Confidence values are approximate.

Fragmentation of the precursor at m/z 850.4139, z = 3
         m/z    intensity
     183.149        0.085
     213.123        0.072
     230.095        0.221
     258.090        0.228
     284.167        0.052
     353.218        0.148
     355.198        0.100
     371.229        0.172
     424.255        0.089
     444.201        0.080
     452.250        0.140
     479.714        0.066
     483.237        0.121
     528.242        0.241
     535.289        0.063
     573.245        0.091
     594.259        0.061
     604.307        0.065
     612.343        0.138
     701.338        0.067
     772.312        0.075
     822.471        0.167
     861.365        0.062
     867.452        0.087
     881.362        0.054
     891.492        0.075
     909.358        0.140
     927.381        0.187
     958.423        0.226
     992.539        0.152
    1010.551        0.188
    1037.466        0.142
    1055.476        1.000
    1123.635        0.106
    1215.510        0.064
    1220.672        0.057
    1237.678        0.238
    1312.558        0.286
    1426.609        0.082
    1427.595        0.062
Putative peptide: KLEPSGPISTINPC[+57.0215]PPC[+57.0215]KEC[+57.0215]HK - 99%
PTMs: carbamidomethylation on C14, carbamidomethylation on C17 and carbamidomethylation on C20; Theoretical neutral mass: 2548.2236 Da; Bonds covered: 13 of 21; Observed mass: 2548.220 Da
Peaks accounted for: {"y3": 444.201, "y4": 573.245, "y5": 701.338, "y6": 861.365, "y7": 958.423, "y7++": 479.714, "y8": 1055.476, "y8++": 528.242, "y9": 1215.510, "y10": 1312.558, "y11": 1426.609, "b3": 371.229, "b7++": 355.198, "b8": 822.471, "b10": 1010.551, "b11": 1123.635, "b12": 1237.678, "y8-H2O": 1037.466, "b3-H2O": 353.218, "b9-H2O": 891.492, "b10-H2O": 992.539, "internal PC[+57.0215]-CO": 230.095, "internal PC[+57.0215]": 258.090, "internal PSGPI": 452.250, "internal PPC[+57.0215]K": 483.237, "internal PPC[+57.0215]KEC[+57.0215]": 772.312}

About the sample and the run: The protein sample was treated with trypsin for digestion. The fragmentation method was HCD, and the measurements were made on Q Exactive.